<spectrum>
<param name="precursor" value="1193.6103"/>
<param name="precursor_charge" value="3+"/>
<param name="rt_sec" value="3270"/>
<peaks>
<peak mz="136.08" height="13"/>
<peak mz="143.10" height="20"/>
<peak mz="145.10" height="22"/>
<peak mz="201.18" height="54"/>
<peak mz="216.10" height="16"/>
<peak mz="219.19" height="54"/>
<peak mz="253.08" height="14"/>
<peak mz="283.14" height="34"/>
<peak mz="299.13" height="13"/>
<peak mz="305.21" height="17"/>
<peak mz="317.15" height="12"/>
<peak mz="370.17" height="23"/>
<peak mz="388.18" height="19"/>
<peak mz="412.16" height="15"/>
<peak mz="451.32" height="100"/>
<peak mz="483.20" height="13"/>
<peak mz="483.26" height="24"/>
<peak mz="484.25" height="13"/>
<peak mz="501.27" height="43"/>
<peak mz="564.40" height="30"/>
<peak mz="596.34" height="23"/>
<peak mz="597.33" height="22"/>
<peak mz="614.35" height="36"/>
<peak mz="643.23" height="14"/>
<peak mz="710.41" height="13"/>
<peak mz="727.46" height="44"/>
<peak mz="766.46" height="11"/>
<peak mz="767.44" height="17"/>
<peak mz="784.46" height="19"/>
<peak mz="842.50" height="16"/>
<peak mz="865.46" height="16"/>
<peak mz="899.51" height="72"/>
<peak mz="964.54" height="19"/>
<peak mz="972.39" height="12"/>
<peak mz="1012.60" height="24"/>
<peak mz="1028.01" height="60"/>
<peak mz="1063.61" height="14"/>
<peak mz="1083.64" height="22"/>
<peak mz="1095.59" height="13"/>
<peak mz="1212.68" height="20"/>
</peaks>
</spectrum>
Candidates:
1. TNTALIIGISEEPGQPGPC(cam)AC(cam)TVEALGDYLK(itraq8), probability 99%
Modified residues: carbamidomethylation on C19, carbamidomethylation on C21 and an iTRAQ 8-plex tag on K31 | Elemental formula: C148[13C]7H252N39[15N]O52S2 | Theoretical neutral mass: 3577.7951 Da | Precursor mass error: +3.9 ppm | Intensity explained: 73% | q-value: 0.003
Peak labels:
136.08: imm. Y
216.10: b2
283.14: PGQ internal
299.13: b3-H2O
317.15: b3
370.17: b4-H2O
388.18: b4
412.16: PGPC(cam) internal
451.32: y1
483.20: PGPC(cam)A internal
483.26: b5-H2O
501.27: b5
564.40: y2
596.34: b6-H2O
597.33: b6-NH3
614.35: b6
643.23: PGPC(cam)AC(cam) internal
710.41: b7-NH3
727.46: y3
767.44: b8-NH3
784.46: b8
842.50: y4
899.51: y5
1012.60: y6
1028.01: y16++
1083.64: y7
1212.68: y8

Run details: The sample comes from Penaeus vannamei. The sample: material: hepatopancreas; treatment: white spot syndrome virus infection; time: 12 h post infection. Proteins were proteolysed with trypsin. MS/MS acquired on Q Exactive HF.